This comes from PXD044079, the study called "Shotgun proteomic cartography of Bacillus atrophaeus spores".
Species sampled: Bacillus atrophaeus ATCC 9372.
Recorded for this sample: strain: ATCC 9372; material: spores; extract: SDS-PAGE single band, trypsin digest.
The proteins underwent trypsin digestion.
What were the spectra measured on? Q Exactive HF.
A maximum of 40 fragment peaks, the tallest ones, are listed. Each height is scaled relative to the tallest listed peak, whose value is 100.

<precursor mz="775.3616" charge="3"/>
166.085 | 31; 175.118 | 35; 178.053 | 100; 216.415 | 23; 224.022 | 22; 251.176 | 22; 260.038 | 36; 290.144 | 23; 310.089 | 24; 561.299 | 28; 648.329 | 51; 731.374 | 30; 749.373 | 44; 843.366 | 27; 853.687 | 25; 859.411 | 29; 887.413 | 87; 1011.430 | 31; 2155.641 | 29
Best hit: ALDRDSQTPSLEDM(+15.99)TSSAIDR
Match confidence: 0.90
Modified residues: oxidation on M14
Calculated mass: 2323.0598 Da
Bond coverage: 7 of 20
Source protein: Alkaline phosphatase 4 (BATR1942_02305, A0ABM5LUH3)
Location: 246-266
Protein's organism: Bacillus atrophaeus
Precursor neutral mass: 2323.063 Da
Order not shown by the fragments: A1-T8, P9-E12, D13-M14, S17-I19
Assigned peaks:
y1: 175.118
y2: 290.144
y5: 561.299
y6: 648.329
y7: 749.373
y9: 1011.430
b8: 887.413
y7-18: 731.374